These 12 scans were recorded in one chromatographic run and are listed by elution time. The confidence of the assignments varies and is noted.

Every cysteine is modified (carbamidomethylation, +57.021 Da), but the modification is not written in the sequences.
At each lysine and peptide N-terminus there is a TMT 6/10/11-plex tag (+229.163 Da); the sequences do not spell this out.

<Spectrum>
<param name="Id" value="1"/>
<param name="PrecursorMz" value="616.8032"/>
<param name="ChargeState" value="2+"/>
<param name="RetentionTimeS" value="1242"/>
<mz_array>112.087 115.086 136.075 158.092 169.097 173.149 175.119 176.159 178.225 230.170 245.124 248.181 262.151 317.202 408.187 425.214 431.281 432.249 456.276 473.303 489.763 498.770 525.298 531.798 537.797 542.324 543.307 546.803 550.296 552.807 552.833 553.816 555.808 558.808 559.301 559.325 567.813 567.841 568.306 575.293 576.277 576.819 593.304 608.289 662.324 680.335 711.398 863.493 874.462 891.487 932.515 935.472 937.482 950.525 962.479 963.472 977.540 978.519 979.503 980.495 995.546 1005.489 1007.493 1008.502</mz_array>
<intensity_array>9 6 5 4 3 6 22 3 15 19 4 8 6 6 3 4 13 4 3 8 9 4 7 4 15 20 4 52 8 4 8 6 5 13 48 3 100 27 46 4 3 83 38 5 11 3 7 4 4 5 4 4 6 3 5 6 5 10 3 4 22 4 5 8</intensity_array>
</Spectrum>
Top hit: SRS[Phospho]PAYSR
ID confidence: 99%
Calculated monoisotopic mass: 1231.5913 Da
Mass error: +0.4 ppm
Matched intensity: 35%
Fragment ions:
- precursor-H3PO4^2+, 567.813
- y5, 593.304
- y1, 175.119
- b3-H3PO4, 542.324
- tag ion, 230.170
- y6-H3PO4, 662.324
- imm(R-NH3), 112.087
- b2, 473.303
- y2, 262.151
- b1, 317.202
- imm(Y), 136.075
- precursor-NH3^2+, 608.289
- y2-NH3, 245.124
- y1-NH3, 158.092
- y3, 425.214
- y5-H2O, 575.293
- b2-NH3, 456.276
- y3-NH3, 408.187
- y5-NH3, 576.277

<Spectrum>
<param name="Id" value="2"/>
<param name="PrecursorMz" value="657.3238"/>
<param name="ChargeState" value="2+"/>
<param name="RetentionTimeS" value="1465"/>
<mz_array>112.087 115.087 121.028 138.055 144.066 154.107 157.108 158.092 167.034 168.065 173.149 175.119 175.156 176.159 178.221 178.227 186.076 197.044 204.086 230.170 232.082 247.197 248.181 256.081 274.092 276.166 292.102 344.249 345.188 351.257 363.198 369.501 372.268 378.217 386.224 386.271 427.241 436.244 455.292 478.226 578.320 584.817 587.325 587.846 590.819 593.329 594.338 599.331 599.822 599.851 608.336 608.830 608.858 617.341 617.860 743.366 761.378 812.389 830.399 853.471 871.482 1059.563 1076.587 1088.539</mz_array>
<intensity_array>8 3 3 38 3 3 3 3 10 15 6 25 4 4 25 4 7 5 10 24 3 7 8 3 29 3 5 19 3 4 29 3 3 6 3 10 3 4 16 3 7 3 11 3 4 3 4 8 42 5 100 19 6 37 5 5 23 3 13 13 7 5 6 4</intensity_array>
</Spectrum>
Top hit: RS[Phospho]PSVDSTR
ID confidence: 99%
Calculated monoisotopic mass: 1312.6339 Da
Mass error: -0.7 ppm
Matched intensity: 40%
Fragment ions:
- precursor-H3PO4^2+, 608.336
- y3, 363.198
- y1, 175.119
- tag ion, 230.170
- y7, 761.378
- b2-H3PO4, 455.292
- b6-H3PO4, 853.471
- y8-H3PO4, 830.399
- b1, 386.271
- imm(R-NH3), 112.087
- y7-H2O, 743.366
- y1-H2O, 157.108
- b6-H3PO4^2+, 427.241
- y1-NH3, 158.092
- y3-H2O, 345.188
- y2, 276.166
- y4, 478.226

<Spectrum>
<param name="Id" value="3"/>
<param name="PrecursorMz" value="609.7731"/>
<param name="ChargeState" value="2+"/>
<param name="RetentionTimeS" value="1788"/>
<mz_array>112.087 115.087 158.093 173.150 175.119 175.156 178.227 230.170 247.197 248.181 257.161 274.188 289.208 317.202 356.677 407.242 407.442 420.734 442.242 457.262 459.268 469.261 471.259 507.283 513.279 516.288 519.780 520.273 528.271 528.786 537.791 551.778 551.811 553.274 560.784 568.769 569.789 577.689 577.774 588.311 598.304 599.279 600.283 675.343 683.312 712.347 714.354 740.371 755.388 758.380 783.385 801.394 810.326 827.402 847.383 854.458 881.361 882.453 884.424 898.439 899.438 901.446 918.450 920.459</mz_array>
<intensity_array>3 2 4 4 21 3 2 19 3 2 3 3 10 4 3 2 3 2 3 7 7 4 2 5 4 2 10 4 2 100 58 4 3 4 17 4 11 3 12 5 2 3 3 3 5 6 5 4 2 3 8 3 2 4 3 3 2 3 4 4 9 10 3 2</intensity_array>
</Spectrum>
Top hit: SM[Oxidation]S[Phospho]ENAVR
ID confidence: 50%
Alternative assignments: S[Phospho]M[Oxidation]SENAVR 45%
Fragment ions (first sequence):
- y1, 175.119
- tag ion, 230.170
- precursor-H3PO4^2+, 560.784
- precursor-CH4SO^2+, 577.774
- a1, 289.208
- y4, 459.268
- y5, 588.311
- y1-NH3, 158.093
- b1, 317.202
- y2-NH3, 257.161
- y4-NH3, 442.242
- b6-H3PO4, 847.383
- imm(R-NH3), 112.087
- y2, 274.188
- b5-CH4SO, 810.326
- b6-CH4SO, 881.361

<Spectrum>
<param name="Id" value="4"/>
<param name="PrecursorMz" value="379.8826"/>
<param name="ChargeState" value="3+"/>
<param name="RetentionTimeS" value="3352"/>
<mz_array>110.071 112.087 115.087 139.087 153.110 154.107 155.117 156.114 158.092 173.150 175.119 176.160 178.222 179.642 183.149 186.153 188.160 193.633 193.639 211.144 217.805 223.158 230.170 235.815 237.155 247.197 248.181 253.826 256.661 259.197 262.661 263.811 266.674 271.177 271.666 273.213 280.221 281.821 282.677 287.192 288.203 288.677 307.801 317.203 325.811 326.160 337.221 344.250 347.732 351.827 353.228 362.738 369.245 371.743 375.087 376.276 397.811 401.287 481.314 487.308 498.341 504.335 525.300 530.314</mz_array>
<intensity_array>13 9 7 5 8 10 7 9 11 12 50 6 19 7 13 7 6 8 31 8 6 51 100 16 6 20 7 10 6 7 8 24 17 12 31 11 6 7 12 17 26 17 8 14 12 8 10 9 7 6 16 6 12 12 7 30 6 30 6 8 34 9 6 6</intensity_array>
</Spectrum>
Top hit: RSS[Phospho]PLLR
ID confidence: 90%
Alternative assignments: RS[Phospho]SPLLR 5%
Calculated monoisotopic mass: 1136.6270 Da
Mass error: -0.9 ppm
Matched intensity: 38%
Fragment ions (first sequence):
- tag ion, 230.170
- y1, 175.119
- y4, 498.341
- b1^2+, 193.639
- b3-H3PO4^2+, 271.666
- y3, 401.287
- y2, 288.203
- y2-NH3, 271.177
- y1-NH3, 158.092
- imm(R-NH3), 112.087
- b2^2+, 237.155
- y4-NH3, 481.314

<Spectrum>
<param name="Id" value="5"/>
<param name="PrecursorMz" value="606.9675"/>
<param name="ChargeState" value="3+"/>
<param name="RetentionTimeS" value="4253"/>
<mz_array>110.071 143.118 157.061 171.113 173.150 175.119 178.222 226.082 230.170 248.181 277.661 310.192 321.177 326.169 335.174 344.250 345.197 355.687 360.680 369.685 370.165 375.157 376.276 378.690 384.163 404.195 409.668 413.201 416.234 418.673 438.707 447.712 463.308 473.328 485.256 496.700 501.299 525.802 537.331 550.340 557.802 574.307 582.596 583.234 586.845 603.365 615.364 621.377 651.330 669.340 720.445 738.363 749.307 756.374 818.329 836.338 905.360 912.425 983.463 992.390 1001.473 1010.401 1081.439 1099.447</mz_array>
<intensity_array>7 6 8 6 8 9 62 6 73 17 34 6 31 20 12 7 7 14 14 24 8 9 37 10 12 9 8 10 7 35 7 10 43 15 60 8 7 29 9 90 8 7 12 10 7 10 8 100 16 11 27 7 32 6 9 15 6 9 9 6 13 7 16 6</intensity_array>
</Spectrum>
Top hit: DAS[Phospho]PSSSSAVASSK
ID confidence: 99%
Calculated monoisotopic mass: 1817.8814 Da
Mass error: -0.4 ppm
Matched intensity: 51%
Fragment ions:
- y4, 621.377
- y3, 550.340
- tag ion, 230.170
- b3-H3PO4, 485.256
- y2, 463.308
- y1, 376.276
- b5-H2O, 749.307
- y5, 720.445
- b9-H2O, 1081.439
- b6-H2O, 836.338
- b9-H3PO4, 1001.473
- b5-H3PO4, 669.340
- y4-H2O, 603.365
- b3, 583.234
- b1, 345.197
- b2, 416.234
- precursor-H3PO4^3+, 574.307
- b8-H2O, 1010.401
- int. AV-CO, 143.118
- b6-H3PO4, 756.374
- int. AV, 171.113
- b9, 1099.447

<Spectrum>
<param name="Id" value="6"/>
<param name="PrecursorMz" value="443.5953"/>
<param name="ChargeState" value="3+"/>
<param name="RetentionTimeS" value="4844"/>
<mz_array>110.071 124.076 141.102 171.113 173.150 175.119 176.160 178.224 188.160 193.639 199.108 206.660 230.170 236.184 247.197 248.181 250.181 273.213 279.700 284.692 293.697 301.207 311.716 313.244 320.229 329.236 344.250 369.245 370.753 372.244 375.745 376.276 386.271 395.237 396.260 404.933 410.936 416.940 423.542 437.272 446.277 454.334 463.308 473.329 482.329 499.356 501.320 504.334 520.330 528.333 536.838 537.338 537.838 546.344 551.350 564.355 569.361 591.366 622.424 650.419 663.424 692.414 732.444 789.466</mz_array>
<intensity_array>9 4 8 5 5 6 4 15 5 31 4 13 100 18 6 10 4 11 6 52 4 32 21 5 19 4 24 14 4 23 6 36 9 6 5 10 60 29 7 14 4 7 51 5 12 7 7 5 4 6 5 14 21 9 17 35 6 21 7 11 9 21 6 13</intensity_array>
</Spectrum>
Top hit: RLS[Phospho]VTSK
ID confidence: 99%
Calculated monoisotopic mass: 1327.7630 Da
Mass error: +0.8 ppm
Matched intensity: 45%
Fragment ions:
- tag ion, 230.170
- precursor-H3PO4^3+, 410.936
- b3-H3PO4^2+, 284.692
- y2, 463.308
- y1, 376.276
- y3, 564.355
- b1^2+, 193.639
- b2-NH3, 482.329
- y4, 663.424
- b1, 386.271
- y3-H2O, 546.344
- b2, 499.356
- y5-H3PO4, 732.444
- y2-NH3, 446.277
- b2^2+, 250.181

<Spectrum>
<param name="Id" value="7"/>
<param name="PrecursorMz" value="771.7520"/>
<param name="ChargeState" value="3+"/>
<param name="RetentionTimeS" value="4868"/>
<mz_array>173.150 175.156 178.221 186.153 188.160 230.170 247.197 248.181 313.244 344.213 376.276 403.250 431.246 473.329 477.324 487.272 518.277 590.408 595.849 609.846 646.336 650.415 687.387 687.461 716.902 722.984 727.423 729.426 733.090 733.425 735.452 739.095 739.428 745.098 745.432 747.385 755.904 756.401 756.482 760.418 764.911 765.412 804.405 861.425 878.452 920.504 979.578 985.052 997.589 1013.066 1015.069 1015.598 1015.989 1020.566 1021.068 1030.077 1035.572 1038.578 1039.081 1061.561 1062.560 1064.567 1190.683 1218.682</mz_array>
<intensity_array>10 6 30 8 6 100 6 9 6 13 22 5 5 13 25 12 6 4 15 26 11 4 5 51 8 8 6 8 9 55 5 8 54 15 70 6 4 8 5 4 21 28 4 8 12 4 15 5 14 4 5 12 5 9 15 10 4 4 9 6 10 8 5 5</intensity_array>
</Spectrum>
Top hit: NSSQTGGKPGSS[Phospho]PITK
ID confidence: 90%
Alternative assignments: NSSQTGGKPGS[Phospho]SPITK 5%
Calculated monoisotopic mass: 2312.2346 Da
Mass error: -0.2 ppm
Matched intensity: 42%
Fragment ions (first sequence):
- tag ion, 230.170
- y4, 687.461
- b12-H3PO4^2+ iso1, 765.412
- b8^2+, 609.846
- y2, 477.324
- y1, 376.276
- b12-H3PO4^2+, 764.911
- y8-H3PO4, 997.589
- b1, 344.213
- b4, 646.336
- precursor-H3PO4^3+, 739.095
- b7, 861.425
- b5, 747.385
- b3, 518.277
- a2, 403.250
- y5-H3PO4, 756.482
- b2, 431.246
- b8, 1218.682
- a8, 1190.683
- y3, 590.408
- b6, 804.405
- b15-H3PO4^2+, 920.504

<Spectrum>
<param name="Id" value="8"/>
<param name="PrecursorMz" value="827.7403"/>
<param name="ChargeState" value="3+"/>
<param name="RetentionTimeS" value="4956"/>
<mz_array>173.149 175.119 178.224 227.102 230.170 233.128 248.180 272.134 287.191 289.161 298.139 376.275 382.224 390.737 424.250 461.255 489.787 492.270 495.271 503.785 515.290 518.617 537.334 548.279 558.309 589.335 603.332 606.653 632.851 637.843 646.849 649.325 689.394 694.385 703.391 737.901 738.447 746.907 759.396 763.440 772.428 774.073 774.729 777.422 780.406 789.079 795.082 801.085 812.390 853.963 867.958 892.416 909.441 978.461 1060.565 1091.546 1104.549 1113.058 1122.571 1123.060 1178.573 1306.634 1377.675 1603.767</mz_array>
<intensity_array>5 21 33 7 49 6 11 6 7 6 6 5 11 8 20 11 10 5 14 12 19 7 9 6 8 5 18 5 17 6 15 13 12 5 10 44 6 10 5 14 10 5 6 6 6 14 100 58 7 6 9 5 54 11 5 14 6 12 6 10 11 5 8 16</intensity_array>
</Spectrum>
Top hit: GHLSRPEAQSLS[Phospho]PYTTSANR
ID confidence: 99%
Calculated monoisotopic mass: 2480.2012 Da
Mass error: -0.9 ppm
Matched intensity: 63%
Fragment ions:
- precursor-H3PO4^3+, 795.082
- y8, 909.441
- tag ion, 230.170
- b12-H3PO4^2+, 737.901
- y1, 175.119
- b2, 424.250
- b9^2+, 603.332
- y15-H3PO4, 1603.767
- b10^2+, 646.849
- b5-NH3, 763.440
- b7-NH3^2+, 495.271
- y10-H3PO4, 1091.546
- y6, 649.325
- b7^2+, 503.785
- y11-H3PO4, 1178.573
- b5-NH3^2+, 382.224
- y9-H3PO4, 978.461
- b11^2+, 703.391
- b14-H3PO4^2+, 867.958
- b3, 537.334
- b5^2+, 390.737
- y13-H3PO4, 1377.675
- y7, 812.390
- b1, 287.191
- int. PE, 227.102
- b10-H2O^2+, 637.843
- int. PEA, 298.139
- y2-NH3, 272.134
- y5, 548.279
- y2, 289.161
- y8-NH3, 892.416
- b11-H2O^2+, 694.385
- y12-H3PO4, 1306.634
- b8-NH3, 1060.565

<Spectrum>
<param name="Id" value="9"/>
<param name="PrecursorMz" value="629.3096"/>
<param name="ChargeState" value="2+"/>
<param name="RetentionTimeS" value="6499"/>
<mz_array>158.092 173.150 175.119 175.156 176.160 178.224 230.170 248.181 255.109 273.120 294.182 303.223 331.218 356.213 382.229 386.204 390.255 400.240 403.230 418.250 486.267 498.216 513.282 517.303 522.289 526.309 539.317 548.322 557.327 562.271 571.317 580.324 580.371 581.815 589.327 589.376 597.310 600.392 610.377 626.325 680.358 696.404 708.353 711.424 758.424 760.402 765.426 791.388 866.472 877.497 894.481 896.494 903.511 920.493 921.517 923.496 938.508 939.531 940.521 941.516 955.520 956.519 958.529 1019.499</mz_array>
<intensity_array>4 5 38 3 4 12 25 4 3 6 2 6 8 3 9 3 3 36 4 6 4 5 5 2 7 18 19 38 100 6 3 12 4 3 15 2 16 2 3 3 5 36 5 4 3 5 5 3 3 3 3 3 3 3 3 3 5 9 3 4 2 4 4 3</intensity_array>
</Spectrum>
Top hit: TS[Phospho]PLM[Oxidation]LDR
ID confidence: 99%
Calculated monoisotopic mass: 1256.6039 Da
Mass error: +0.6 ppm
Matched intensity: 39%
Fragment ions:
- y1, 175.119
- b2-H3PO4, 400.240
- y6-CH4SO, 696.404
- tag ion, 230.170
- precursor-CH4SO^2+, 597.310
- precursor-H3PO4^2+, 580.324
- b1, 331.218
- a1, 303.223
- y2-NH3, 273.120
- b2, 498.216
- y6, 760.402
- b4, 708.353
- a4, 680.358
- y3, 403.230
- y1-NH3, 158.092
- y4-CH4SO, 486.267
- y3-NH3, 386.204
- b4-H3PO4, 610.377
- b5-CH4SO, 791.388
- b7-CH4SO, 1019.499

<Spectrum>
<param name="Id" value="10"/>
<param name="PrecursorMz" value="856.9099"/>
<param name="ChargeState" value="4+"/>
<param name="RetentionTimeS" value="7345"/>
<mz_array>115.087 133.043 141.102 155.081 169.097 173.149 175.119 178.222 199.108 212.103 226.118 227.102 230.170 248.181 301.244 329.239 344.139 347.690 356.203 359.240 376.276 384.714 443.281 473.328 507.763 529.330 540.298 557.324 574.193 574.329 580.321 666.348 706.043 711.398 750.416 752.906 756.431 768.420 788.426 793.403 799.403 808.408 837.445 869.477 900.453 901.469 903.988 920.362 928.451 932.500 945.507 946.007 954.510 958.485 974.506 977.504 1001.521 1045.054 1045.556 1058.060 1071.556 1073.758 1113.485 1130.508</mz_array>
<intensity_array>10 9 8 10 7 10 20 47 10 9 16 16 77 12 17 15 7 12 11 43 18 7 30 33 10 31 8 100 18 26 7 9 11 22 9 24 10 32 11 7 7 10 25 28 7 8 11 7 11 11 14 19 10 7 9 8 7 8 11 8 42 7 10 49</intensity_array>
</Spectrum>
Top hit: VNNPGGCSDPQTS[Phospho]PEM[Oxidation]KPHSYLDAIR
ID confidence: 85%
Alternative assignments: VNNPGGCSDPQT[Phospho]SPEM[Oxidation]KPHSYLDAIR 15%
Calculated monoisotopic mass: 3423.5994 Da
Mass error: +3.2 ppm
Matched intensity: 63%
Fragment ions (first sequence):
- b3, 557.324
- tag ion, 230.170
- b9, 1130.508
- y3, 359.240
- y9, 1071.556
- b6, 768.420
- a3, 529.330
- b2, 443.281
- y13-CH4SO^2+, 869.477
- y7, 837.445
- b5, 711.398
- y1, 175.119
- int. PGGCSD, 574.193
- a1, 301.244
- int. PE, 227.102
- int. PQ, 226.118
- b1, 329.239
- y11^2+, 788.426
- b7, 928.451
- y11-CH4SO^2+, 756.431
- int. PG, 155.081
- b9-NH3, 1113.485
- int. PE-CO, 199.108
- y6, 750.416
- y8, 974.506
- imm(C(cam)), 133.043
- int. NP, 212.103
- b3-NH3, 540.298
- y13^2+, 901.469
- a7, 900.453

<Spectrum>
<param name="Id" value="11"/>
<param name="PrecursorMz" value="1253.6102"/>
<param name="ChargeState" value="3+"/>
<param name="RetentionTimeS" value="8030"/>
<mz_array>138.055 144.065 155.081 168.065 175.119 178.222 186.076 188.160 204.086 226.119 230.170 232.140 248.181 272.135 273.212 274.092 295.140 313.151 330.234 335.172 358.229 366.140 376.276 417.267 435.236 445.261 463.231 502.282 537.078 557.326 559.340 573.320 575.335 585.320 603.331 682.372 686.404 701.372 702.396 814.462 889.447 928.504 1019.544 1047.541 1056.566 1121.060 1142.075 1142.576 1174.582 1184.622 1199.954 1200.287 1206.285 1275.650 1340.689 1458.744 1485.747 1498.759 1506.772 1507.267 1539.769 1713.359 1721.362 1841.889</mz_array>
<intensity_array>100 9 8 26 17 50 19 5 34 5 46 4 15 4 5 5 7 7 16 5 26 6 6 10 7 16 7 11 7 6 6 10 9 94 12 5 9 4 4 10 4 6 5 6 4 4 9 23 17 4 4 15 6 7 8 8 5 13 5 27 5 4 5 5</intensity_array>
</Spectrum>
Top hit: QSGT[Phospho]PPGM[Oxidation]GAPGIPGASIVGGAGGREPSTTSGGGQLNR
ID confidence: 85%
Calculated monoisotopic mass: 3757.8046 Da
Mass error: +1.1 ppm
Matched intensity: 38%
Fragment ions:
- b4-H3PO4, 585.320
- tag ion, 230.170
- b1, 358.229
- y25^2+ iso1, 1142.576
- y1, 175.119
- y12, 1174.582
- a1, 330.234
- b2, 445.261
- b3, 502.282
- a2, 417.267
- y25^2+, 1142.075
- y28^2+, 1275.650
- int. PGAS, 313.151
- b5-H3PO4, 682.372
- int. GAP, 226.119
- y9, 889.447
- y2-NH3, 272.135
- y7, 701.372

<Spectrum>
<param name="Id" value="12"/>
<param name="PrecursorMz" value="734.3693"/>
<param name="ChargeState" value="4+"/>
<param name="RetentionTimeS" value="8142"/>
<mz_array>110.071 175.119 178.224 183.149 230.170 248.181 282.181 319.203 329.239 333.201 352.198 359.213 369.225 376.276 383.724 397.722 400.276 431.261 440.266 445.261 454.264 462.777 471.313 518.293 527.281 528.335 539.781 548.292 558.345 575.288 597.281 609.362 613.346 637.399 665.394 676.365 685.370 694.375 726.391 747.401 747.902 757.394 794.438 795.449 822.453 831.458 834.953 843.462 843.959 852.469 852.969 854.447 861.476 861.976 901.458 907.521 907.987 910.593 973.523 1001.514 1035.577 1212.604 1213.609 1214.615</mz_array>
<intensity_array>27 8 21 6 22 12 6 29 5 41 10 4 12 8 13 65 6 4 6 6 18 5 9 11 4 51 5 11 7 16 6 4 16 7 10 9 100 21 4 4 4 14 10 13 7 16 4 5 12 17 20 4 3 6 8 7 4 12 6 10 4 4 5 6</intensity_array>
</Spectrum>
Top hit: VAAGHELQPLAIVDQRPS[Phospho]S[Phospho]RASSR
ID confidence: 15%
Alternative assignments: VAAGHELQPLAIVDQRPSS[Phospho]RAS[Phospho]SR 15%; VAAGHELQPLAIVDQRPSS[Phospho]RASS[Phospho]R 15%; VAAGHELQPLAIVDQRPSSRAS[Phospho]S[Phospho]R 15%
Fragment ions (first sequence):
- b6^2+, 397.722
- b4, 528.335
- b5^2+, 333.201
- imm(H), 110.071
- tag ion, 230.170
- b7^2+, 454.264
- b8^2+, 518.293
- b6, 794.438
- b5, 665.394
- b3, 471.313
- y16-H3PO4^2+, 901.458
- y1, 175.119
- b7, 907.521
- a5, 637.399
- int. PLA, 282.181
- b2, 400.276
- b7-H2O^2+, 445.261
- y10-H3PO4^2+, 597.281
- b1, 329.239
- int. PLAIVD, 609.362
- b8, 1035.577

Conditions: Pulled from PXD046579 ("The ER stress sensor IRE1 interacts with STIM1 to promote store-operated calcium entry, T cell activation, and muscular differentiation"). The sample comes from Mus musculus. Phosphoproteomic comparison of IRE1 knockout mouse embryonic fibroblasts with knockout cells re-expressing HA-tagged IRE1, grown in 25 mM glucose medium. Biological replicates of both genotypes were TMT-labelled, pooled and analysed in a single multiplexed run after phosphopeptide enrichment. Experimental condition: strain: mouse embryonic fibroblasts; material: cells; medium: 25 mM glucose medium; extract: Fe-NTA phosphopeptide enrichment; mixed genotypes: IRE1 knockout and IRE1 knockout with IRE1-HA re-expression. Digestion enzyme: trypsin. Fragment spectra were generated by HCD and measured on Orbitrap Fusion Lumos.